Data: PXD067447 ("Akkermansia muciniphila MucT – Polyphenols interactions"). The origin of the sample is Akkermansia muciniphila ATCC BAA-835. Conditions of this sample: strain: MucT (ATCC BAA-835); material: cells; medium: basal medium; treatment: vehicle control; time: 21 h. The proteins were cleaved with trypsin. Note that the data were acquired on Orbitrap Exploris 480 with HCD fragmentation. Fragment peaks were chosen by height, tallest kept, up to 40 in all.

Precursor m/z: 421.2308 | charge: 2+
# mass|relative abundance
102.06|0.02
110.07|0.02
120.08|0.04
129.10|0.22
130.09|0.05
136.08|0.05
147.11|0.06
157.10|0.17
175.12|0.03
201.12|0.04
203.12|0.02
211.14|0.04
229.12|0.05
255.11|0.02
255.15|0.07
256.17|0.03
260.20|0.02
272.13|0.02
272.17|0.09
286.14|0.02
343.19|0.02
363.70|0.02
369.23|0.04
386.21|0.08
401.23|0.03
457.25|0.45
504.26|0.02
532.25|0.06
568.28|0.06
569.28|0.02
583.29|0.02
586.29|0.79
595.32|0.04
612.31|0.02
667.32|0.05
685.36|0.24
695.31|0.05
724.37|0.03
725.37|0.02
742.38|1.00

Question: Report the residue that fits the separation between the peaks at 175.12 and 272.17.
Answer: Between the peaks lies a gap of 97.05, matching proline (P), for which the residue mass is 97.05.

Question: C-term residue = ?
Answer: It is arginine (R).

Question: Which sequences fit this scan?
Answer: {"VGVEANPR": 0.99}

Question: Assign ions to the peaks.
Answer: 175.12 -> y1 | 272.17 -> y2 | 386.21 -> y3 | 457.25 -> y4 | 586.29 -> y5 | 685.36 -> y6 | 343.19 -> y6^2 | 742.38 -> y7 | 157.10 -> b2 | 256.17 -> b3 | 255.15 -> y2-17 | 568.28 -> y5-18 | 724.37 -> y7-18 | 129.10 -> a2 | 201.12 -> internal VE-28 | 229.12 -> internal VE | 286.14 -> internal GVE | 102.06 -> Imm-E

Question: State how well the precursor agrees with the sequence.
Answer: Theoretical m/z 421.2300; mass error +2.0 ppm.

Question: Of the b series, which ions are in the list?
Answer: b2 and b3.

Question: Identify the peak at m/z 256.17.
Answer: The ion observed at m/z 256.17 is b3. It represents the first 3 residues (VGV), charge 1+.